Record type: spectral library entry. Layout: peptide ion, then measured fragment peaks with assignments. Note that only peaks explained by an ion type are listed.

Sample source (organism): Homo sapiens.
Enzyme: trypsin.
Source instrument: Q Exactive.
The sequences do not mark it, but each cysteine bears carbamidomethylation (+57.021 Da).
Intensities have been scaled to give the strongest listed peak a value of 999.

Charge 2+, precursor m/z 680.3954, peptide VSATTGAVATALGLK
"129.102","11" y1-H2O
"169.097","25" b2-H2O
"187.107","36" b2
"240.135","49" b3-H2O
"317.219","51" y3
"430.302","58" y4
"442.227","12" b5-H2O
"501.341","47" y5
"602.385","112" y6
"673.425","420" y7
"772.495","437" y8
"843.528","247" y9
"900.551","999" y10
"1001.601","636" y11
"1102.650","468" y12
"1173.689","144" y13
Est. probability: 99%

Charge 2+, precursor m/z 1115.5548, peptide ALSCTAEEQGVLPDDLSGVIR
"444.294","14" y4
"531.325","16" y5
"644.410","108" y6
"759.436","106" y7
"874.455","23" y8
"971.518","999" y9
"1084.600","699" y10
"1183.660","150" y11
"1240.693","654" y12
"1351.726","194" y13-NH3
"1368.749","171" y13
"1497.788","299" y14
"1697.855","164" y16
Est. probability: 99%

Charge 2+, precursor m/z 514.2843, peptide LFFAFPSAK
"120.081","170" imm. F
"129.102","12" y1-H2O
"201.124","16" y2-NH3
"218.151","16" y2
"219.114","18" int. FA
"233.165","252" a2
"261.160","65" b2
"267.150","22" int. FF-CO
"295.144","29" int. FF
"305.180","17" y3
"384.223","38" y4-H2O
"402.235","571" y4
"549.305","245" y5
"620.345","291" y6
"767.411","999" y7
Est. probability: 99%